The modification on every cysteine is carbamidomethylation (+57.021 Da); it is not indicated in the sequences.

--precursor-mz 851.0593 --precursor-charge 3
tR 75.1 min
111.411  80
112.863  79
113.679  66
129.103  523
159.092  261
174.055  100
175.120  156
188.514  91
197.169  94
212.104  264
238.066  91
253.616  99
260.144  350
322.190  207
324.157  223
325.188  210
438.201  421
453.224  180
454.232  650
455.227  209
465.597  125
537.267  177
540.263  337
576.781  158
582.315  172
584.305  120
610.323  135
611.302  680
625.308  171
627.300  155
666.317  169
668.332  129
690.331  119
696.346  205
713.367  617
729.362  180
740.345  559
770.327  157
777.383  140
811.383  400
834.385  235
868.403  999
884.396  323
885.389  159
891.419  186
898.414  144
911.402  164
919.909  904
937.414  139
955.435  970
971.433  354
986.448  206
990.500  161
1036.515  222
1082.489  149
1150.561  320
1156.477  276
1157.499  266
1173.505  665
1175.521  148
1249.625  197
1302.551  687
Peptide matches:
#1 MKPNIEPPENVEW(+31.99)SGAEASMFR - fairly high, 90%
PTMs: dioxidation on W13
Calculated monoisotopic mass: 2550.1519 Da
Error: +1.6 ppm
Cleavages seen: 15 of 21
Observed mass: 2550.156 Da
Explained peaks: 175.120 is y1; 322.190 is y2; 453.224 is y3; 540.263 is y4; 611.302 is y5; 740.345 is y6; 811.383 is y7; 868.403 is y8; 955.435 is y9; 1173.505 is y10; 1302.551 is y11; 919.909 is y16^2+; 260.144 is b2; 713.367 is b6; 1036.515 is b9; 1150.561 is b10; 1249.625 is b11; 937.414 is y9-18; 1156.477 is y10-17; 911.402 is y16-17^2+; 696.346 is b6-17; 212.104 is int. PN; 324.157 is int. EPP; 325.188 is int. PNI; 438.201 is int. PPEN; 454.232 is int. PNIE; 537.267 is int. PPENV; 666.317 is int. PPENVE; 159.092 is imm W

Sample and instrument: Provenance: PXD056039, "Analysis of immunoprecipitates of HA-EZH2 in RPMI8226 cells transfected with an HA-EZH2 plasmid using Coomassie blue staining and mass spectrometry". The specimen is from Homo sapiens. The sample: strain: RPMI8226; material: myeloma cell line immunoprecipitate; genotype: transfected with HA-EZH2 plasmid; treatment: anti-HA immunoprecipitation (bait HA-EZH2); extract: anti-HA immunoprecipitate, SDS-PAGE gel band, trypsin digest. Peptides were produced with trypsin as the protease. Run on LTQ Orbitrap, fragmented with HCD.